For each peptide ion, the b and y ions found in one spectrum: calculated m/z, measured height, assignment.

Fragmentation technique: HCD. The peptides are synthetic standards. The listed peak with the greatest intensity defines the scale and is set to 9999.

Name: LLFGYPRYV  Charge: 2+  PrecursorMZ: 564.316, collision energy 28
<pre>
	227.175:3000 [b(2)]
	349.187:300 [y(5)^2]
	374.244:200 [b(3)]
	431.265:200 [b(4)]
	451.232:700 [y(7)^2]
	534.303:3601 [y(4)]
	697.367:1100 [y(5)]
	754.388:4799 [y(6)]
	901.457:9999 [y(7)]
	1014.541:700 [y(8)]
</pre>

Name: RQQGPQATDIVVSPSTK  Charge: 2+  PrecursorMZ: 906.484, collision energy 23
<pre>
	147.113:700 [y(1)]
	248.160:700 [y(2)]
	432.245:9999 [y(4)]
	519.277:8700 [y(5)]
	548.281:1200 [b(10)^2]
	597.815:2700 [b(11)^2]
	618.346:3200 [y(6)]
	647.349:1800 [b(12)^2]
	690.865:1300 [b(13)^2]
	717.414:1600 [y(7)]
	739.392:700 [b(14)^2]
	830.498:3701 [y(8)]
	833.431:1000 [b(16)^2]
	867.443:800 [b(8)]
	982.470:5000 [b(9)]
	1095.554:1999 [b(10)]
	1194.623:4099 [b(11)]
	1293.691:8598 [b(12)]
	1380.723:9198 [b(13)]
	1564.808:700 [b(15)]
	1665.855:500 [b(16)]
</pre>

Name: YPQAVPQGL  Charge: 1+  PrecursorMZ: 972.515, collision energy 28
<pre>
	261.123:300 [b(2)]
	317.182:300 [y(3)]
	389.182:700 [b(3)]
	414.235:8998 [y(4)]
	460.219:4499 [b(4)]
	513.303:900 [y(5)]
	559.287:9999 [b(5)]
	656.340:200 [b(6)]
	784.399:400 [b(7)]
	809.452:300 [y(8)]
	841.420:200 [b(8)]
</pre>

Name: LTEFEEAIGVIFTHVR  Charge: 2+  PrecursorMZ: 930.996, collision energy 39
<pre>
	175.119:3000 [y(1)]
	215.139:1700 [b(2)]
	274.187:800 [y(2)]
	344.182:500 [b(3)]
	411.246:1500 [y(3)]
	512.294:800 [y(4)]
	659.362:2300 [y(5)]
	772.446:2500 [y(6)]
	871.515:1800 [y(7)]
	928.536:9999 [y(8)]
	1041.620:5097 [y(9)]
	1112.657:3899 [y(10)]
	1241.700:3401 [y(11)]
	1370.743:1700 [y(12)]
	1517.811:700 [y(13)]
</pre>

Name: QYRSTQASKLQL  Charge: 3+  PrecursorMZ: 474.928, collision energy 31
<pre>
	132.102:9999 [y(1)]
	260.160:1999 [y(2)]
	292.129:2700 [b(2)]
	318.659:800 [b(5)^2]
	373.245:900 [y(3)]
	382.688:800 [b(6)^2]
	461.723:1000 [b(8)^2]
	501.340:1400 [y(4)]
	535.262:400 [b(4)]
	566.328:1600 [y(10)^2]
	582.312:1600 [b(10)^2]
	588.372:5000 [y(5)]
	636.310:5600 [b(5)]
	646.341:900 [b(11)^2]
	647.859:1999 [y(11)^2]
	659.409:5800 [y(6)]
	764.369:800 [b(6)]
	787.467:400 [y(7)]
	835.406:800 [b(7)]
	922.438:1000 [b(8)]
</pre>

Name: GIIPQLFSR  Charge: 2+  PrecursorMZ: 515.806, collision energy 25
<pre>
	171.113:1300 [b(2)]
	284.197:1300 [b(3)]
	374.211:9999 [y(6)^2]
	409.219:200 [y(3)]
	430.753:1999 [y(7)^2]
	522.303:400 [y(4)]
	650.362:300 [y(5)]
	747.415:8598 [y(6)]
	860.499:500 [y(7)]
</pre>

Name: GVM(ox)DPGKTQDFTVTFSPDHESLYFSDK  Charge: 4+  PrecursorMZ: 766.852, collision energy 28
<pre>
	147.113:3750 [y(1)]
	157.097:3501 [b(2)]
	262.140:1000 [y(2)]
	304.133:3249 [b(3)]
	349.172:1999 [y(3)]
	419.159:2250 [b(4)]
	496.240:1999 [y(4)]
	523.235:1250 [b(10)^2]
	563.264:1250 [y(9)^2]
	596.769:1000 [b(11)^2]
	647.293:1500 [b(12)^2]
	659.304:750 [y(5)]
	669.304:5248 [y(11)^2]
	701.329:500 [b(7)]
	712.325:750 [y(18)^3]
	712.820:5248 [y(12)^2]
	747.351:750 [b(14)^2]
	786.354:4499 [y(13)^2]
	802.376:500 [b(8)]
	831.392:500 [y(21)^3]
	836.878:9999 [y(14)^2]
	859.420:1999 [y(7)]
	882.750:8251 [y(23)^3]
	886.412:6498 [y(15)^2]
	921.092:1999 [y(24)^3]
	936.936:5248 [y(16)^2]
	970.104:1999 [y(25)^3]
	970.441:4751 [b(18)^2]
	988.462:1500 [y(8)]
	1010.470:1750 [y(17)^2]
	1045.462:1500 [b(10)]
	1067.984:1000 [y(18)^2]
	1125.521:1000 [y(9)]
	1240.548:500 [y(10)]
	1293.578:500 [b(12)]
	1337.601:3249 [y(11)]
	1424.633:1250 [y(12)]
	1571.701:500 [y(13)]
</pre>

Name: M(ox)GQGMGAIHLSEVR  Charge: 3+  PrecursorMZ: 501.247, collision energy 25
<pre>
	175.119:400 [y(1)]
	205.064:1300 [b(2)]
	274.187:1800 [y(2)]
	333.123:1700 [b(3)]
	370.706:1999 [y(6)^2]
	390.144:200 [b(4)]
	403.230:200 [y(3)]
	427.248:700 [y(7)^2]
	450.197:700 [b(9)^2]
	462.767:500 [y(8)^2]
	490.262:1400 [y(4)]
	491.277:5297 [y(9)^2]
	506.739:200 [b(10)^2]
	521.185:100 [b(5)]
	556.798:1800 [y(10)^2]
	585.308:9999 [y(11)^2]
	603.346:2300 [y(5)]
	614.776:200 [b(12)^2]
	649.243:200 [b(7)]
	649.338:1300 [y(12)^2]
	677.848:3501 [y(13)^2]
	740.405:1899 [y(6)]
	762.327:200 [b(8)]
	853.489:500 [y(7)]
	981.548:300 [y(9)]
	1169.609:200 [y(11)]
</pre>

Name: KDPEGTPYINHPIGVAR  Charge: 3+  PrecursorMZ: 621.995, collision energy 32
<pre>
	175.119:1500 [y(1)]
	244.129:2900 [b(2)]
	246.156:400 [y(2)]
	306.695:1300 [y(6)^2]
	375.224:500 [y(7)^2]
	402.246:1100 [y(4)]
	432.246:300 [y(8)^2]
	488.788:700 [y(9)^2]
	515.330:600 [y(5)]
	558.272:1400 [b(10)^2]
	612.383:9999 [y(6)]
	618.846:6000 [y(11)^2]
	626.801:700 [b(11)^2]
	628.294:600 [b(6)]
	669.370:500 [y(12)^2]
	697.881:2400 [y(13)^2]
	749.442:1700 [y(7)]
	762.402:1300 [y(14)^2]
	810.928:6601 [y(15)^2]
	845.433:300 [b(16)^2]
	863.485:2300 [y(8)]
	868.442:1200 [y(16)^2]
	888.410:900 [b(8)]
	976.569:800 [y(9)]
	1001.494:300 [b(9)]
	1115.537:900 [b(10)]
	1139.632:600 [y(10)]
	1236.685:3000 [y(11)]
	1252.596:300 [b(11)]
</pre>

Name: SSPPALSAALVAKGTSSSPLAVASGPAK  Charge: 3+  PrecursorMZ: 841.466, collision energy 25
<pre>
	175.071:2000 [b(2)]
	910.536:5999 [y(10)]
	985.549:4000 [y(22)^2]
	1126.136:9999 [y(25)^2]
	1174.663:4000 [y(26)^2]
</pre>

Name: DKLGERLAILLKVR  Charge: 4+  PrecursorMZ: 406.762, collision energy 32
<pre>
	175.119:2400 [y(1)]
	201.645:600 [y(3)^2]
	244.129:1000 [b(2)]
	258.187:1200 [y(4)^2]
	274.187:4599 [y(2)]
	314.729:1100 [y(5)^2]
	357.213:500 [b(3)]
	361.257:300 [y(9)^3]
	402.282:9999 [y(3)]
	423.278:2500 [y(11)^3]
	442.253:2199 [b(8)^2]
	460.973:5800 [y(12)^3]
	498.795:2500 [b(9)^2]
	503.671:200 [y(13)^3]
	515.366:7201 [y(4)]
	555.338:700 [b(10)^2]
	605.903:300 [y(10)^2]
	628.450:2500 [y(5)]
	634.414:2900 [y(11)^2]
	690.956:300 [y(12)^2]
	725.461:600 [b(13)^2]
	741.535:300 [y(6)]
	883.500:1200 [b(8)]
	996.584:900 [b(9)]
	1109.668:300 [b(10)]
</pre>

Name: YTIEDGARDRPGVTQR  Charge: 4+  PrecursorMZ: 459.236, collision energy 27
<pre>
	265.118:600 [b(2)]
	404.890:1300 [y(11)^3]
	407.238:200 [y(7)^2]
	443.232:500 [y(12)^3]
	486.247:1700 [y(13)^3]
	523.941:9999 [y(14)^3]
	557.624:8998 [y(15)^3]
	657.368:100 [y(6)]
</pre>